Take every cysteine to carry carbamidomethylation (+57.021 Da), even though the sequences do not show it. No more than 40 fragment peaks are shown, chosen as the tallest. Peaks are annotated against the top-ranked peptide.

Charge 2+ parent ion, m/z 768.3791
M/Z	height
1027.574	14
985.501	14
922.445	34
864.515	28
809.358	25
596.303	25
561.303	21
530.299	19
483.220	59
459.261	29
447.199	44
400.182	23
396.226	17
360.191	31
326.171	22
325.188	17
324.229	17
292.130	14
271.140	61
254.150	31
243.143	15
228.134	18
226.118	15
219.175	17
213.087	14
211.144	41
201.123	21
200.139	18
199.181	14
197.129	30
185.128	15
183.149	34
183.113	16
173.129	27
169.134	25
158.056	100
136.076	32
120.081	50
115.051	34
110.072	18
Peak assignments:
y_3 +HQY	447.20
y_6 +NTF	809.36
y_7 +I	922.45
b_1 +[+43.0058]-N	158.06
b_2 +I	271.14
b_3 +E	400.18
y_2-H2O	292.13
b_4-H2O	483.22
b_5-H2O	596.30
a_2	243.14
int(IN-CO)	200.14
int(IN)	228.13
imm H	110.07
imm F	120.08
imm Y	136.08
Candidates:
#1 [+43.0058]-NIETIINTFHQY (99%)
Modifications: carbamylation on the N-terminus; Formula: C69H102N18O22; Monoisotopic mass: 1534.7416 Da; Precursor mass error: +1.3 ppm; Source protein: Protein S100-A9 (S100A9, P06702); Protein positions: 11-22; Taxon: Homo sapiens; Precursor neutral mass: 1534.744 Da

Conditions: Source organism: Homo sapiens. Recorded for this sample: material: formalin-fixed paraffin-embedded tumor tissue; clinical group: diffuse large B-cell lymphoma; mixed: patient tumor and super-SILAC cell line standard; extract: tryptic peptides, strong anion exchange fractionation. Tandem mass spectra were obtained by HCD.